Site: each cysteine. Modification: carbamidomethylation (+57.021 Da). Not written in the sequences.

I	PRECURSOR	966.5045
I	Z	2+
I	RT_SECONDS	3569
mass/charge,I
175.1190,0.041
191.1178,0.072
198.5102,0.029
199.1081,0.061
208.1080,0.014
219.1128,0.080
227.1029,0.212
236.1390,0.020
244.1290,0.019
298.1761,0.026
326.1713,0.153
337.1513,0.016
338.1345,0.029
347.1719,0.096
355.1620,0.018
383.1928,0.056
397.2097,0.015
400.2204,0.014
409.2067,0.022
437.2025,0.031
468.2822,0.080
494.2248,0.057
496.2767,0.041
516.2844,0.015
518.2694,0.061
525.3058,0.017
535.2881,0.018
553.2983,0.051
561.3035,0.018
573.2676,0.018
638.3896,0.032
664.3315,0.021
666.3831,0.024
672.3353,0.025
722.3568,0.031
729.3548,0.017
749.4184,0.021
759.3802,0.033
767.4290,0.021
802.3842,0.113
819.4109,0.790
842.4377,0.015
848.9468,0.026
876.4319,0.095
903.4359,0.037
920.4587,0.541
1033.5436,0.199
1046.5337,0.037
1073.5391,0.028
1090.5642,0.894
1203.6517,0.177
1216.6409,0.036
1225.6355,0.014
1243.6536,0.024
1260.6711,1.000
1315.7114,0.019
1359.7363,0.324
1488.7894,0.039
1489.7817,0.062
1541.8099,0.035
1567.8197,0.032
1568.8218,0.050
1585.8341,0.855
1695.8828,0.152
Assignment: FAQPEVGLGITPGFGGTQR
P(correct): 0.99
Other contenders: n/a
PTMs: none | Chemical formula: C87H134N24O26 | Mass error: +2.2 ppm | Explained intensity: 88% | Bonds covered: 13 of 18 | Neutral mass: 1930.994 Da | Residues the ladder does not order: F1-A2, G13-F14, G15-Q18
Annotation: 175.1190 is y1+; 191.1178 is a2+; 199.1081 is int. TP; 219.1128 is b2+; 227.1029 is int. PE; 326.1713 is int. PEV; 337.1513 is int. QPE-H2O; 347.1719 is b3+; 355.1620 is int. QPE; 383.1928 is int. PEVG; 496.2767 is int. PEVGL; 518.2694 is y5+; 553.2983 is int. PEVGLG; 573.2676 is b5+; 672.3353 is b6+; 722.3568 is y7+; 729.3548 is b7+; 802.3842 is y8-NH3+; 819.4109 is y8+; 842.4377 is b8+; 903.4359 is y9-NH3+; 920.4587 is y9+; 1033.5436 is y10+; 1073.5391 is y11-NH3+; 1090.5642 is y11+; 1203.6517 is y12+; 1243.6536 is y13-NH3+; 1260.6711 is y13+; 1359.7363 is y14+; 1488.7894 is y15+; 1489.7817 is y15+ M+1; 1567.8197 is y16-H2O+; 1568.8218 is y16-H2O+ M+1; 1585.8341 is y16+; 1695.8828 is y17-H2O+

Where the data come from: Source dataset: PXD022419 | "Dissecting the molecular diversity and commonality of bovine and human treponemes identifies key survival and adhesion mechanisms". Conditions of this sample: organism: Treponema phagedenis; material: cell pellet. The proteins were cleaved with trypsin. Data acquired on Q Exactive.